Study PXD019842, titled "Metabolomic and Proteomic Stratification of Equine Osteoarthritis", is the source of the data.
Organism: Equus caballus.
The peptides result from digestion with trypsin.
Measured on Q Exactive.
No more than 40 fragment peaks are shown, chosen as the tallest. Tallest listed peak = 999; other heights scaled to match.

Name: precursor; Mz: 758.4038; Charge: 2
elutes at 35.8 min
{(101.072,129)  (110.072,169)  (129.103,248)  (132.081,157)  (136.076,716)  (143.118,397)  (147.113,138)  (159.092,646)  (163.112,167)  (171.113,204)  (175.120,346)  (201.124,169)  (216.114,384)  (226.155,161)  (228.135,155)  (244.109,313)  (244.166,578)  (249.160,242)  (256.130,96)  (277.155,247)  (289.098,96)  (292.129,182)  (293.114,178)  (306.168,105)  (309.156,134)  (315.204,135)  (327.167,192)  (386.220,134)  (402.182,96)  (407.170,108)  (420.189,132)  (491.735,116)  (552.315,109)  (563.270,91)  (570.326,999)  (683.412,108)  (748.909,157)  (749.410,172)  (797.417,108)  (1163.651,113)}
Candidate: AVGWYQQIPGTAPK (confidence 99%)
Modified residues: none
Monoisotopic mass: 1514.7882 Da
Mass error: +3.2 ppm
Intensity explained: 67%
Bond coverage: 7 of 13
Termini: one end was not made by the enzyme
Explained peaks:
570.33,y6
136.08,imm Y
159.09,imm W
244.17,y2
143.12,a2
216.11,int(GW-CO)
244.11,int(GW)
129.10,y1-H2O
171.11,b2
327.17,int(PGTA)
292.13,int(YQ)
226.16,y2-H2O
228.14,b3
147.11,y1
315.20,y3
420.19,int(YQQ)
101.07,imm Q
552.32,y6-H2O
683.41,y7
407.17,int(GWY)
256.13,int(PGT)